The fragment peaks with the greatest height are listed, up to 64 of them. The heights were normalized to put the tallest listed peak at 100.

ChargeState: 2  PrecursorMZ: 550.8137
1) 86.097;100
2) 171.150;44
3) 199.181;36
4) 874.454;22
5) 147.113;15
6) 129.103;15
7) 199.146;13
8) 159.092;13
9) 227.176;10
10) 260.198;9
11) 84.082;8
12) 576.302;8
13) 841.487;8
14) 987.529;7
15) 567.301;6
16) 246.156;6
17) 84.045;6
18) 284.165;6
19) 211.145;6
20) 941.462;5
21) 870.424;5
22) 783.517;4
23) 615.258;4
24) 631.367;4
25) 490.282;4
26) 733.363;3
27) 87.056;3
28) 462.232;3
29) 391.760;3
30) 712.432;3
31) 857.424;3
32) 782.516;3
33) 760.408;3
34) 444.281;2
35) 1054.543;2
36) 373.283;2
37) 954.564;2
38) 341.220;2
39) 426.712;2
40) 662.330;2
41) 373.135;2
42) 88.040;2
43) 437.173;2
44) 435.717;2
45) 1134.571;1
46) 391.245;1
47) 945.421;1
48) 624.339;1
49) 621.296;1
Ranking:
* ILNEEELLK [0.99]
Mods: none
Elemental formula: C49H85N11O17
Calculated monoisotopic mass: 1099.6125 Da
Precursor mass error: +0.3 ppm
Matched intensity: 60%
Cleavages seen: 7 of 8
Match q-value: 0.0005
Observed mass: 1099.613 Da
Marked peaks:
* 84.045 = E-H2O immonium
* 84.082 = K-NH3 immonium
* 86.097 = L/I immonium
* 87.056 = N immonium
* 129.103 = y1-H2O
* 147.113 = y1
* 199.181 = a2
* 227.176 = b2
* 260.198 = y2
* 341.220 = b3
* 373.135 = internal NEE
* 373.283 = y3
* 631.367 = y5
* 760.408 = y6
* 857.424 = y7-NH3
* 874.454 = y7
* 987.529 = y8

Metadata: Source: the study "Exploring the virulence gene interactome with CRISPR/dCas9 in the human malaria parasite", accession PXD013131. Sample from Plasmodium falciparum 3D7. Protease for the digest: trypsin. Fragmentation was carried out by HCD, with Q Exactive HF-X as the instrument.